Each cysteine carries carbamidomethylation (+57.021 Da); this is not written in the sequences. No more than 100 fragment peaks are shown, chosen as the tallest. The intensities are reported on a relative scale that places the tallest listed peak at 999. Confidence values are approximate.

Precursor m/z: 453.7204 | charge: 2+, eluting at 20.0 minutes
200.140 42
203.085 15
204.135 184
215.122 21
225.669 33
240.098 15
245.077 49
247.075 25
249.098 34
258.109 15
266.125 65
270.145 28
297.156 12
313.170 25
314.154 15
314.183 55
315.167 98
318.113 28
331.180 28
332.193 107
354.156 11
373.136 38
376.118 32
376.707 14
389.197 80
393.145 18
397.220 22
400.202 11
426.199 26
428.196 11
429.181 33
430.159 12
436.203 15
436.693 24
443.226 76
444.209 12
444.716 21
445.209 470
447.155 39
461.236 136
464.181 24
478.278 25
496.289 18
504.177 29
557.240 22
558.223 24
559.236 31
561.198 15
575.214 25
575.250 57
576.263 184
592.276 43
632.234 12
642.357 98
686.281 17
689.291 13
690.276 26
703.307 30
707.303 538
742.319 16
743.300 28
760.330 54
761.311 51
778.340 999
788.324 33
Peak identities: 200.140 -> b2, 203.085 -> int. AM, 204.135 -> y2, 240.098 -> int. EQ-H2O, 245.077 -> int. DE, 247.075 -> int. MD, 258.109 -> int. EQ, 313.170 -> b3-H2O, 314.154 -> b3-NH3, 314.183 -> y3-H2O, 315.167 -> y3-NH3, 318.113 -> int. AMD, 331.180 -> b3, 332.193 -> y3, 354.156 -> y6^2, 373.136 -> int. DEQ, 376.118 -> int. MDE, 428.196 -> b4-H2O, 429.181 -> b4-NH3, 430.159 -> int. DEQG, 443.226 -> y4-H2O, 444.209 -> y4-NH3, 444.716 -> p-H2O^2, 445.209 -> p-NH3^2, 447.155 -> int. AMDE, 461.236 -> y4, 504.177 -> int. MDEQ, 557.240 -> b5-H2O, 558.223 -> b5-NH3, 559.236 -> y5-NH3, 575.250 -> b5, 576.263 -> y5, 686.281 -> b6-NH3, 689.291 -> y6-H2O, 690.276 -> y6-NH3, 703.307 -> b6, 707.303 -> y6, 742.319 -> b7-H2O, 743.300 -> b7-NH3, 760.330 -> b7, 761.311 -> y7-NH3, 778.340 -> y7
Proposed sequence: KAMDEQGK, probability 99%
Mods: none; Elemental formula: C36H63N11O14S; Mass error: -1.6 ppm; Share of listed intensity explained: 84%; Backbone bonds with an ion: 7 of 7; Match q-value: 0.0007; Order taken from the database: none

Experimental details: Proteins were cut into peptides with trypsin. Fragmentation was carried out by HCD, with Orbitrap Exploris 480 as the instrument.